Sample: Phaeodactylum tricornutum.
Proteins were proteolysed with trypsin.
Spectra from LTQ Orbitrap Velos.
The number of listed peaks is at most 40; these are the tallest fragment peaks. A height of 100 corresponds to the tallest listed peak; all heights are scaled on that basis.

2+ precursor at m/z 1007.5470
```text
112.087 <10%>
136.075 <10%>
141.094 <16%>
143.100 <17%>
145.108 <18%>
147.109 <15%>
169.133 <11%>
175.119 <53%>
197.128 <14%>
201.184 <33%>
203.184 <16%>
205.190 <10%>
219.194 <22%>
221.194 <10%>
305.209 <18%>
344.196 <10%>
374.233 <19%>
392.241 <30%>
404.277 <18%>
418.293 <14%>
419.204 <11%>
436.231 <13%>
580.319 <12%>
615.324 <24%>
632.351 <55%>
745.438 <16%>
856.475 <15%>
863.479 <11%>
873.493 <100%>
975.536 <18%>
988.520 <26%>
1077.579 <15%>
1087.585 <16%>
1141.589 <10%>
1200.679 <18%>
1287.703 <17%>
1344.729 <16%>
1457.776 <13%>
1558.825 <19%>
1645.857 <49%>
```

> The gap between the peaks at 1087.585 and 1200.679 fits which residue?
The gap amounts to 113.094; the matching residue is leucine or isoleucine (L/I) at residue mass 113.084.

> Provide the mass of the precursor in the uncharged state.
With 1.00728 as the proton mass, (m/z − 1.00728) × 2 = 2013.079 Da.

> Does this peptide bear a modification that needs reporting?
Yes, specifically an iTRAQ 8-plex tag on the N-terminus and oxidation on M4.

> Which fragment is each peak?
175.119: y1 +R
436.231: y3 +FN
632.351: y5 +PV
745.438: y6 +L
873.493: y7 +Q
988.520: y8 +D
1087.585: y9 +V
1200.679: y10 +L
1287.703: y11 +S
392.241: b1 +(+304.21)-S
580.319: b3 +TS
1141.589: b8
419.204: y3-NH3
615.324: y5-NH3
856.475: y7-NH3
1457.776: y13-CH4SO
1558.825: y14-CH4SO
863.479: b6-CH4SO
1077.579: b8-CH4SO
975.536: p-CH4SO²⁺
169.133: internal-PV-CO
197.128: internal-PV
344.196: internal-PVF
112.087: imm(R-NH3)

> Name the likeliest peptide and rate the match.
(+304.21)-STSM(+15.99)SLVDQLPVFNR, probability 0.90